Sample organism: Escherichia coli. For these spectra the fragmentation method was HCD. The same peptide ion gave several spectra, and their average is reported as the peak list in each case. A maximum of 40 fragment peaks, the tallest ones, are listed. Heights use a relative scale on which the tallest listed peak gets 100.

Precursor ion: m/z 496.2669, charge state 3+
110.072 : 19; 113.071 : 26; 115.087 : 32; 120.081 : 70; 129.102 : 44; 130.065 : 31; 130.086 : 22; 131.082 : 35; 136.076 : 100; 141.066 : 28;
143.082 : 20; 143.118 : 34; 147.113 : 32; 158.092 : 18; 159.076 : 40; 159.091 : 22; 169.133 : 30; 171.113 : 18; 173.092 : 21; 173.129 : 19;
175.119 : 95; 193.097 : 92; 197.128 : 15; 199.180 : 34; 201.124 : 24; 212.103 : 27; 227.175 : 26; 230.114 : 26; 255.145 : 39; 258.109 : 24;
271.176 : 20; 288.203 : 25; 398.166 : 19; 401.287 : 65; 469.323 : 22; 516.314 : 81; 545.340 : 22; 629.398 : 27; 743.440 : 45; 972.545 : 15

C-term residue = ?
That is arginine (R).

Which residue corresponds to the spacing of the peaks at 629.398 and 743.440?
Gap 114.042: asparagine (N), residue mass 114.043.

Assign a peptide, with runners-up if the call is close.
1. GTADAVTQNLDIIR - 99%

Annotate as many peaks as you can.
- 131.082: a2
- 141.066: b2-18
- 143.118: int AV-28
- 158.092: y1-17
- 159.076: b2
- 171.113: int AV
- 173.092: int TA
- 173.129: int VT-28
- 175.119: y1
- 199.180: int II-28
- 201.124: int VT
- 212.103: b3-18
- 227.175: int II
- 230.114: b3
- 258.109: int ADA
- 271.176: y2-17
- 288.203: y2
- 398.166: b5-18
- 401.287: y3
- 516.314: y4
- 629.398: y5
- 743.440: y6
- 972.545: y8

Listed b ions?
b2 and b3.

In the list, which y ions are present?
y1, y2, y3, y4, y5, y6 and y8.